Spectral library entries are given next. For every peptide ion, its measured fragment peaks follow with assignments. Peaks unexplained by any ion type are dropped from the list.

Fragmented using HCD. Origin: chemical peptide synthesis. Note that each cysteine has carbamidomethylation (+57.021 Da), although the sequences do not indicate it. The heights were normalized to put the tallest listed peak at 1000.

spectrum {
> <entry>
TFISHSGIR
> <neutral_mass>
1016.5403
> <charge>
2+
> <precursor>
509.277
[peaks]
m/z 110.071 (12) "imm. H"
m/z 120.081 (16) "imm. F"
m/z 175.119 (65) "y1"
m/z 201.123 (32) "int. IS"
m/z 221.128 (817) "a2"
m/z 225.099 (12) "int. SH"
m/z 249.123 (865) "b2"
m/z 285.161 (94) "y5(2+)"
m/z 319.674 (24) "y6-H2O(2+)"
m/z 328.677 (199) "y6(2+)"
m/z 345.224 (65) "y3"
m/z 362.207 (114) "b3"
m/z 376.215 (43) "y7-H2O(2+)"
m/z 385.219 (731) "y7(2+)"
m/z 431.229 (20) "b4-H2O"
m/z 432.256 (210) "y4"
m/z 449.239 (45) "b4"
m/z 449.748 (13) "y8-H2O(2+)"
m/z 458.754 (254) "y8(2+)"
m/z 500.272 (321) "prec-H2O(2+)"
m/z 558.304 (26) "a5"
m/z 568.284 (26) "b5-H2O"
m/z 569.315 (301) "y5"
m/z 586.298 (33) "b5"
m/z 638.336 (35) "y6-H2O"
m/z 639.323 (14) "y6-NH3"
m/z 656.347 (1000) "y6"
m/z 673.330 (31) "b6"
m/z 730.354 (11) "b7"
m/z 751.415 (20) "y7-H2O"
m/z 752.405 (20) "y7-NH3"
m/z 769.431 (782) "y7"
m/z 843.435 (22) "b8"
}
Confidence in the match: 99%

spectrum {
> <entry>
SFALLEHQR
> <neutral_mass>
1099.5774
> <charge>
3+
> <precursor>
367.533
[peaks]
m/z 110.071 (147) "imm. H"
m/z 112.087 (19) "imm. R-NH3"
m/z 120.081 (734) "imm. F"
m/z 157.134 (416) "int. AL-CO"
m/z 158.092 (24) "y1-NH3"
m/z 175.119 (249) "y1"
m/z 185.128 (144) "int. AL"
m/z 191.118 (67) "int. FA-CO"
m/z 199.181 (95) "int. LL-CO"
m/z 207.113 (1000) "a2"
m/z 219.113 (47) "int. FA"
m/z 220.622 (113) "y3(2+)"
m/z 227.175 (22) "int. LL"
m/z 235.107 (57) "b2"
m/z 249.098 (102) "int. EH-H2O"
m/z 266.124 (83) "int. HQ"
m/z 267.108 (86) "int. EH"
m/z 276.137 (47) "y4-H2O(2+)"
m/z 285.140 (15) "y4(2+)"
m/z 286.151 (95) "y2-NH3"
m/z 303.177 (156) "y2"
m/z 306.147 (14) "b3"
m/z 341.685 (60) "y5(2+)"
m/z 377.157 (29) "int. EHQ-H2O"
m/z 380.195 (81) "int. LEH"
m/z 395.164 (32) "int. EHQ"
m/z 398.227 (22) "y6(2+)"
m/z 423.211 (90) "y3-NH3"
m/z 440.236 (371) "y3"
m/z 508.251 (19) "int. LEHQ"
m/z 551.268 (60) "y4-H2O"
m/z 552.258 (40) "y4-NH3"
m/z 569.279 (358) "y4"
m/z 665.337 (43) "y5-NH3"
m/z 682.363 (346) "y5"
m/z 795.445 (48) "y6"
}
Confidence in the match: 99%

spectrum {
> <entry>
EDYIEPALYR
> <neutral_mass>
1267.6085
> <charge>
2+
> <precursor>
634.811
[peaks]
m/z 102.055 (12) "a1"
m/z 136.076 (169) "imm. Y"
m/z 175.119 (36) "y1"
m/z 217.081 (26) "a2"
m/z 227.066 (49) "b2-H2O"
m/z 243.134 (59) "int. IE"
m/z 245.076 (177) "b2"
m/z 249.160 (72) "int. YI-CO"
m/z 251.102 (10) "int. DY-CO"
m/z 277.155 (44) "int. YI"
m/z 279.098 (15) "int. DY"
m/z 310.182 (52) "y5(2+)"
m/z 338.182 (50) "y2"
m/z 380.146 (21) "a3"
m/z 390.129 (92) "b3-H2O"
m/z 392.180 (12) "int. DYI"
m/z 406.196 (30) "int. YIE"
m/z 408.140 (278) "b3"
m/z 451.266 (22) "y3"
m/z 493.228 (37) "a4"
m/z 503.214 (119) "b4-H2O"
m/z 512.776 (11) "y8(2+)"
m/z 521.224 (57) "b4"
m/z 522.303 (17) "y4"
m/z 602.331 (12) "y5-NH3"
m/z 619.356 (1000) "y5"
m/z 632.256 (21) "b5-H2O"
m/z 650.265 (28) "b5"
m/z 730.385 (47) "y6-H2O"
m/z 748.399 (676) "y6"
m/z 861.482 (287) "y7"
m/z 1024.544 (95) "y8"
m/z 1139.571 (12) "y9"
}
Confidence in the match: 99%